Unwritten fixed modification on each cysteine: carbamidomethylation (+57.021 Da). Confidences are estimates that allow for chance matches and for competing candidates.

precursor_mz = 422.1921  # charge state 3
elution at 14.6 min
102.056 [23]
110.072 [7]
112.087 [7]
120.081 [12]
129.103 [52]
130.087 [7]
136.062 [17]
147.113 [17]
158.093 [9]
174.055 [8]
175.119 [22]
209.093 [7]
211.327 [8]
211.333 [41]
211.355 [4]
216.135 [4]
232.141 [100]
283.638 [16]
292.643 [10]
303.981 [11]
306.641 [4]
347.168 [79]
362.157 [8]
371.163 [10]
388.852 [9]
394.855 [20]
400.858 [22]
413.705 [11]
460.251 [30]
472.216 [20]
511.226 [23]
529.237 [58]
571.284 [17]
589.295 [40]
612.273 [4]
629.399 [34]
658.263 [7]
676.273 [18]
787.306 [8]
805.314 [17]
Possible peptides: {"ERAN(deam)GM(ox)ELDGR": 0.90}
Modifications: deamidation on N4 and oxidation on M6
Elemental formula: C48H81N17O21S
Calculated mass: 1263.5514 Da
Matched intensity: 61%
Backbone bonds with an ion: 7 of 10
Precursor neutral mass: 1263.554 Da
Peak identities: y1 +R at 175.119; y2 +G at 232.141; y3 +D at 347.168; y4 +L at 460.251; y5 +E at 589.295; b4 at 472.216; b5 +G at 529.237; b6 +M(ox) at 676.273; b7 +E at 805.314; y1-NH3 at 158.093; y5-H2O at 571.284; b5-H2O at 511.226; b6-CH4SO at 612.273; b6-H2O at 658.263; b7-H2O at 787.306; a1 at 102.056; precursor-CH4SO 3+ at 400.858; immonium R-NH3 at 112.087

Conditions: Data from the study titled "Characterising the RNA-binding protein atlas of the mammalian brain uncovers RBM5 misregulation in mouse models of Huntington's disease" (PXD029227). The sample under study is from Mus musculus. Conditions of this sample: material: brain hemisphere dissociated cells; genotype: wild type (R6/2 littermate); treatment: UV cross-linked (254 nm); extract: oligo(dT) pull-down of RNA-bound peptides; method: Q Exactive HF, C18 nanoLC, DDA. The peptides come from proteins digested with trypsin. Spectra were acquired by HCD fragmentation.